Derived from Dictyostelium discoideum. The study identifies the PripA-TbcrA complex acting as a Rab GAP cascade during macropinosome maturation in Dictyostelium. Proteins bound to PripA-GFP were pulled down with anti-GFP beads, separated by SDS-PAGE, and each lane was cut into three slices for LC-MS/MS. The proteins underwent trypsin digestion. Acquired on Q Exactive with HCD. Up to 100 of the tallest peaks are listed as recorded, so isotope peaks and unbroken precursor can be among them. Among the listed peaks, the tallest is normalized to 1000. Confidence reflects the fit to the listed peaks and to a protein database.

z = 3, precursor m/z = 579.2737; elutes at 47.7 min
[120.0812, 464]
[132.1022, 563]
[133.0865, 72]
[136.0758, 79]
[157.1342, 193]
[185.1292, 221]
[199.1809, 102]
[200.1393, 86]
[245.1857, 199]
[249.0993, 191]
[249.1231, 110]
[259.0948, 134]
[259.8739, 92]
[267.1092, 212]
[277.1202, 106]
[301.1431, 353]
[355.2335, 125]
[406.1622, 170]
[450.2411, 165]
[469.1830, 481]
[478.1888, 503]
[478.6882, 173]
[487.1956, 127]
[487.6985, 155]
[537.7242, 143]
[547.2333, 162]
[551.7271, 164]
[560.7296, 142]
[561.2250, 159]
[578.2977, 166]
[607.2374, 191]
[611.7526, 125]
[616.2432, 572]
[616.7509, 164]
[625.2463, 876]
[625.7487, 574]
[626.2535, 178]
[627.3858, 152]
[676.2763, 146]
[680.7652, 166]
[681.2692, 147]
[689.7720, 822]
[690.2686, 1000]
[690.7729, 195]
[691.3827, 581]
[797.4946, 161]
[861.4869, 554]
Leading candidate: EHHDHDTTFEEIII
Confidence in the match: 99%
Modifications: none; Calculated monoisotopic mass: 1734.7849 Da; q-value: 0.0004; Order not fixed by the main ion series: E1-H2, H3-T8
What each peak is:
120.08,Imm-F
132.10,y1
245.19,y2
249.10,b2-H2O
249.12,int. TF
259.09,int. EE
267.11,b2
277.12,int. FE
406.16,int. FEE
478.19,b8-H2O 2+
478.69,b8-H2O 2+ iso1
487.20,b8 2+
487.70,b8 2+ iso1
551.73,b9-H2O 2+
560.73,b9 2+
616.24,b10-H2O 2+
625.25,b10 2+
625.75,b10 2+ iso1
626.25,b10 2+ iso2
680.77,b11-H2O 2+
681.27,b11-H2O 2+ iso1
689.77,b11 2+
690.27,b11 2+ iso1
690.77,b11 2+ iso2